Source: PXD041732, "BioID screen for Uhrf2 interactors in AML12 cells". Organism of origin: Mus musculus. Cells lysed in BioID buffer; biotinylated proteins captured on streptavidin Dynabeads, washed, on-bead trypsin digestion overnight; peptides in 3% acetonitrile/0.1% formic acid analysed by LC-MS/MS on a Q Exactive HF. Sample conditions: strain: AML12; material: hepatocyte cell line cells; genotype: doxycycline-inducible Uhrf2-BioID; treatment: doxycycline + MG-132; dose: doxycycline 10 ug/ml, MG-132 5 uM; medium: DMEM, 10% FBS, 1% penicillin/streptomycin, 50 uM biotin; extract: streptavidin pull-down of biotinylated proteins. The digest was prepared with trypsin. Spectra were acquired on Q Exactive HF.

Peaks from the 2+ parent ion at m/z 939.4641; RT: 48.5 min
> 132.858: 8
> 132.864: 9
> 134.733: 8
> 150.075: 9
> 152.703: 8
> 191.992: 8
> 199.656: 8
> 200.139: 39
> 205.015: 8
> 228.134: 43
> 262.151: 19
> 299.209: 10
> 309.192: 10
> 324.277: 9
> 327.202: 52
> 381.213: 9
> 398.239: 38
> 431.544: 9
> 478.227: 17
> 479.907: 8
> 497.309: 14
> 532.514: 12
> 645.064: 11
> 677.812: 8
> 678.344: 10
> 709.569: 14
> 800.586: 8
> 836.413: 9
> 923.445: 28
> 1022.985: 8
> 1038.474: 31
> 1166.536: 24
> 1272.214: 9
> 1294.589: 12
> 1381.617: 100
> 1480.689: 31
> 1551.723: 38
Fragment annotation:
mz,ion
262.151,y2
478.227,y4
678.344,y6
836.413,y8
923.445,y9
1038.474,y10
1166.536,y11
1294.589,y12
1381.617,y13
1480.689,y14
1551.723,y15
228.134,b2
327.202,b3
398.239,b4
497.309,b5
309.192,b3-H2O
381.213,b4-NH3
200.139,a2
299.209,a3
Peptide: NLVAVSQQDSGTSLSESR
ID confidence: confident, 99%
PTMs: none | Molecular formula: C75H128N24O32 | Precursor error: +0.5 ppm | Explained intensity: 77% | Backbone bonds with an ion: 12 of 17 | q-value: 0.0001 | From protein: E3 ubiquitin-protein ligase Mdm2 (Mdm2, P23804) | Observed mass: 1876.914 Da